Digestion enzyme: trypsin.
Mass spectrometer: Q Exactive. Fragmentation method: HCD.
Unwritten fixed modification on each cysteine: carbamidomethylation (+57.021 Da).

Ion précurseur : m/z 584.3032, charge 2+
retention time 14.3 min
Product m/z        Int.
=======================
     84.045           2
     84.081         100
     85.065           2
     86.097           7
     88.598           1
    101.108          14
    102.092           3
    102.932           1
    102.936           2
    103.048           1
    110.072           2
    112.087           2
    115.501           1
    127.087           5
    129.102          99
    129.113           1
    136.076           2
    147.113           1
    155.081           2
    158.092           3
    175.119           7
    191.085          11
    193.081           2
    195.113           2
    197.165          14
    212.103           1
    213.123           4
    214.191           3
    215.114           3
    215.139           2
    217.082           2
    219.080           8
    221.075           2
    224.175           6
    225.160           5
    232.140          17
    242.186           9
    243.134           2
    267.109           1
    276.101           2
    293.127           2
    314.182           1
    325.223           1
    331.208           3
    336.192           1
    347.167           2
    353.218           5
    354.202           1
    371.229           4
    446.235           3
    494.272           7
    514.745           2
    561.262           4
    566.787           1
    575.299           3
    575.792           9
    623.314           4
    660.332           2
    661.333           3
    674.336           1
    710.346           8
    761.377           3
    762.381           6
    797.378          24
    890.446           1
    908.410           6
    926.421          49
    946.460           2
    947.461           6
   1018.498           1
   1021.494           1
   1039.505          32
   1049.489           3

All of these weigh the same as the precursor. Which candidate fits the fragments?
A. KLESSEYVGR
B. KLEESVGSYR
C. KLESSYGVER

Choice A (KLESSEYVGR). Counting the matched b and y ions gives 12 for A, 6 for B and 8 for C.

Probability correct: 99%
Ions assigned: 175.119 (y_1); 232.140 (y_2); 331.208 (y_3); 494.272 (y_4); 623.314 (y_5); 710.346 (y_6); 797.378 (y_7); 926.421 (y_8); 1039.505 (y_9); 242.186 (b_2); 371.229 (b_3); 674.336 (b_6); 158.092 (y_1-NH3); 215.114 (y_2-NH3); 314.182 (y_3-NH3); 347.167 (y_6-NH3^2); 908.410 (y_8-H2O); 1021.494 (y_9-H2O); 224.175 (b_2-H2O); 225.160 (b_2-NH3); 353.218 (b_3-H2O); 354.202 (b_3-NH3); 101.108 (a_1); 214.191 (a_2); 575.299 (parent-H2O^2); 575.792 (parent-NH3^2); 215.139 (LE-CO internal); 217.082 (ES internal); 243.134 (LE internal); 84.045 (imm(E-H2O)); 84.081 (imm(K-NH3)); 86.097 (imm(L/I)); 112.087 (imm(R-NH3)); 129.113 (imm(R)); 136.076 (imm(Y))